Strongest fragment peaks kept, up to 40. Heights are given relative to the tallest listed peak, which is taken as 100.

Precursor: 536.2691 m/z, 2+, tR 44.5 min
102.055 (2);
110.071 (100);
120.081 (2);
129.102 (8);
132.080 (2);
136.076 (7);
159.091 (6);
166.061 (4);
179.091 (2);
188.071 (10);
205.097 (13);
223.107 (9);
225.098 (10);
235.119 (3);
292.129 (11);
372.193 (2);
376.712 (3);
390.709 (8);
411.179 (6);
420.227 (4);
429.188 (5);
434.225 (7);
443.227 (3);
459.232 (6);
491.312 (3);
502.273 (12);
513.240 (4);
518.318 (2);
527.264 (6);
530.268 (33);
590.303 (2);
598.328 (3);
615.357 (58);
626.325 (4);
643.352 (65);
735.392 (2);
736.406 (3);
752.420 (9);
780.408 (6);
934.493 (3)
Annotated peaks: y1 +W (205.097), y2 +S (292.129), y3 +H (429.188), b4 (459.232), b5 +A (530.268), b6 +I (643.352), b7 +H (780.408), b7^2 (390.709), b8^2 +S (434.225), y3-H2O (411.179), b5-NH3 (513.240), b6-NH3 (626.325), a5 (502.273), a6 (615.357), a7 (752.420), precursor-H2O^2 (527.264), internal-HS (225.098), H immonium (110.071), W immonium (159.091)
Interpretation: RSQSAIHSW
Reliability: confident, 99%
Other possibilities: -
Mods: none; Elemental formula: C46H70N16O14; Calculated mass: 1070.5257 Da; Bond coverage: 5 of 8; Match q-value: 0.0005; Protein: Mediator of RNA polymerase II transcription subunit 12-like protein (MED12L, Q86YW9); Location: 108-116; Protein's organism: Homo sapiens; Precursor neutral mass: 1070.524 Da; Residues whose order the peaks leave open: R1-S4

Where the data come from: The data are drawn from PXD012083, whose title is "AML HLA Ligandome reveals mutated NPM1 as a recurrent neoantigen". Sample organism: Homo sapiens. Sample details: material: peripheral blood mononuclear cells; clinical group: acute myeloid leukemia; extract: HLA-bound peptides (immunoprecipitation). Protease digestion: not performed. Fragmentation used: HCD.